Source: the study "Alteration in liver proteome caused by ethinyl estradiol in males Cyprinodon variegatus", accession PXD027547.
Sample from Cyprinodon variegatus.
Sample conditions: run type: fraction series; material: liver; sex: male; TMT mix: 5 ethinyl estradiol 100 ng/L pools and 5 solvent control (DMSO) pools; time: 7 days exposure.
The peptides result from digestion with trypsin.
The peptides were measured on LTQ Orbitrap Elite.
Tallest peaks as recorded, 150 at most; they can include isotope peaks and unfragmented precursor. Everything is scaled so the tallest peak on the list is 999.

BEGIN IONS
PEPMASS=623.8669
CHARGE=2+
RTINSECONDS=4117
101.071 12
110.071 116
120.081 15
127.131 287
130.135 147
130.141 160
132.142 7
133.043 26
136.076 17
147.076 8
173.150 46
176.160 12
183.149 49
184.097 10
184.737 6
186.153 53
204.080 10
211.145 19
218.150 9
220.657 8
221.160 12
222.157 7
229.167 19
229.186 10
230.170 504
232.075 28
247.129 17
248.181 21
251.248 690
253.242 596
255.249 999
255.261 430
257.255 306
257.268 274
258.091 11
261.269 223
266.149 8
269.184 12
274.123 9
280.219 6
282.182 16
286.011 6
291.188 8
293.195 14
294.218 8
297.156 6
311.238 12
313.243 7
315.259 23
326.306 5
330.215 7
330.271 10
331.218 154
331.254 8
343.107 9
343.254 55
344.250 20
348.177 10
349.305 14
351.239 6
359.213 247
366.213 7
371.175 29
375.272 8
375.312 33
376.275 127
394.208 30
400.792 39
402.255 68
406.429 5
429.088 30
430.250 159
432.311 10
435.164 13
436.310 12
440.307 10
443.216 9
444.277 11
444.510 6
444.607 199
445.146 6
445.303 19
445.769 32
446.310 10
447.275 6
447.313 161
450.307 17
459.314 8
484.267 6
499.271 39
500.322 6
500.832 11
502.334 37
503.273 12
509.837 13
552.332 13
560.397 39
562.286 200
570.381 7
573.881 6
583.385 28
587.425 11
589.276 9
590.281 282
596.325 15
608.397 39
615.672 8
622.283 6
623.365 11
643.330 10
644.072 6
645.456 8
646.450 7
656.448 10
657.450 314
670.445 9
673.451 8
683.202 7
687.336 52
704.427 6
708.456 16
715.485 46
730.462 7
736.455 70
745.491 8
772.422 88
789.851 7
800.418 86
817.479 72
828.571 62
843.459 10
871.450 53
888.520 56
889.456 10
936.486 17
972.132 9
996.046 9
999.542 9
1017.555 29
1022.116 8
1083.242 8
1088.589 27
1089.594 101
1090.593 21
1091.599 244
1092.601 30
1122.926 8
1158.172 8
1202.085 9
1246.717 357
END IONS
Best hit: (+229.16)-EAC(+57.02)PIAK(+229.16) - 99%
Calculated monoisotopic mass: 1245.7157 Da
Precursor error: +2.9 ppm
Cleavages seen: 6 of 6
Observed mass: 1245.719 Da
Residues whose order the peaks leave open: none
What each peak is: 127.131 -> reporter, 130.135 -> reporter, 130.141 -> reporter, 133.043 -> immonium C(cam), 230.170 -> whole tag, 282.182 -> internal-PIA, 331.218 -> a1, 359.213 -> b1, 371.175 -> internal-C(+57.02)PI, 376.275 -> y1, 402.255 -> a2, 430.250 -> b2, 447.313 -> y2, 560.397 -> y3, 562.286 -> a3, 590.281 -> b3, 657.450 -> y4, 687.336 -> b4, 772.422 -> a5, 800.418 -> b5, 817.479 -> y5, 843.459 -> a6, 871.450 -> b6, 888.520 -> y6, 1246.717 -> precursor